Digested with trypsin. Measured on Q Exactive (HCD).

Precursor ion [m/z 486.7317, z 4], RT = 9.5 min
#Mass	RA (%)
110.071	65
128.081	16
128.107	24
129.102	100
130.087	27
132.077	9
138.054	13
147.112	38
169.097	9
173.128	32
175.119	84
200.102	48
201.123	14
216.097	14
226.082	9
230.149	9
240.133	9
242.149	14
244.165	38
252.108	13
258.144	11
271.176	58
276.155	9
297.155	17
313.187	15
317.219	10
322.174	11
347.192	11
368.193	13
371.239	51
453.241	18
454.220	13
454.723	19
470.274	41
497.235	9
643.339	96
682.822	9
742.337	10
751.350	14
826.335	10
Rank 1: VTNQHTDEM[Oxidation]TKPAQAEK, probability 90%
Mods: oxidation on M9 | Error: -4.0 ppm | Share of listed intensity explained: 46% | Bond coverage: 7 of 16 | Neutral mass: 1942.898 Da
Fragment assignments: 129.10 (y1-H2O) | 643.34 (y6) | 110.07 (imm(H)) | 147.11 (y1) | 173.13 (a2) | 130.09 (y1-NH3) | 297.16 (b3-H2O) | 201.12 (b2) | 751.35 (y13++) | 368.19 (int(PAQA)) | 322.17 (y6++) | 347.19 (y3) | 258.14 (y2-H2O) | 682.82 (y12++) | 276.16 (y2) | 497.24 (int(PAQAE))